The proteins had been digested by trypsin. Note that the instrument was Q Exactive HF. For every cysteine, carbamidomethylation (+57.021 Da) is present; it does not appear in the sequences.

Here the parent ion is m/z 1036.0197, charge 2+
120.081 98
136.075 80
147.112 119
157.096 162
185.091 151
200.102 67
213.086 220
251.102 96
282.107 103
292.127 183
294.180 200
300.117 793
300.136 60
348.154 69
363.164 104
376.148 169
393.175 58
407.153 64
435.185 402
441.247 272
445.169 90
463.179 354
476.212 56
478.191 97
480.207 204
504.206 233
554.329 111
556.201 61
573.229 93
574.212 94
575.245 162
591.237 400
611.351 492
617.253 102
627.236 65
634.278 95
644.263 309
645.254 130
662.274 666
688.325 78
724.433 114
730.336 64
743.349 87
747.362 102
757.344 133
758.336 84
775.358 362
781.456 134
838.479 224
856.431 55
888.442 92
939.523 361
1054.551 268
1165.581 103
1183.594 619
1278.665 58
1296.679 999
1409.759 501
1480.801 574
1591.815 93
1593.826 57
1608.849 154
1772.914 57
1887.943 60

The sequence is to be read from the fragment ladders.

Precursor m/z 1036.0197, charge 2+, neutral mass 2070.025 Da.

y series, read from the C-terminus, starting from water plus a proton (19.018):
y1 147.112: +128.094 = K
y2 294.180: +147.068 = F
y3 441.247: +147.067 = F
y4 554.329: +113.082 = L/I
y5 611.351: +57.022 = G
y6 724.433: +113.082 = L/I
y7 781.456: +57.023 = G
y8 838.479: +57.023 = G
y9 939.523: +101.044 = T
y10 1054.551: +115.028 = D
y11 1183.594: +129.043 = E
y12 1296.679: +113.085 = L/I
y13 1409.759: +113.080 = L/I
y14 1480.801: +71.042 = A
y15 1608.849: +128.048 = Q
Beyond the last y ion, up to the whole peptide (MH+): 462.18 = a stretch of undetermined residues

b series, read from the N-terminus, beginning at a proton (1.007):
b2 185.091: +184.084 = a gap that fits P + S (order open)
b3 300.117: +115.026 = D
b4 463.179: +163.062 = Y
b5 591.237: +128.058 = Q
b6 662.274: +71.037 = A
b7 775.358: +113.084 = L/I
b8 888.442: +113.084 = L/I

Reading, N- to C-terminus: (184.084 Da)DYQALLEDTGGLGLFFK (unresolved stretches are given as masses). L is written for L/I.

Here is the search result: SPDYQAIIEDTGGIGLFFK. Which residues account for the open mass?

SP weighs 184.085, for the gap of 184.084.
Calculated mass 2070.031 Da; observed 2070.025 Da.

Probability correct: 0.99
Labelled peaks:
147.112 → y1
294.180 → y2
441.247 → y3
554.329 → y4
611.351 → y5
724.433 → y6
781.456 → y7
838.479 → y8
939.523 → y9
1054.551 → y10
1183.594 → y11
1296.679 → y12
1409.759 → y13
1480.801 → y14
1608.849 → y15
185.091 → b2
300.117 → b3
463.179 → b4
591.237 → b5
662.274 → b6
775.358 → b7
888.442 → b8
1165.581 → y11-H2O
1278.665 → y12-H2O
1591.815 → y15-NH3
282.107 → b3-H2O
445.169 → b4-H2O
573.229 → b5-H2O
574.212 → b5-NH3
644.263 → b6-H2O
645.254 → b6-NH3
757.344 → b7-H2O
758.336 → b7-NH3
157.096 → a2
435.185 → a4
634.278 → a6
747.362 → a7
200.102 → int QA
213.086 → int PD
292.127 → int YQ
363.164 → int YQA
376.148 → int PDY
407.153 → int DYQ
478.191 → int DYQA
504.206 → int PDYQ
575.245 → int PDYQA
688.325 → int PDYQAI
120.081 → imm(F)
136.075 → imm(Y)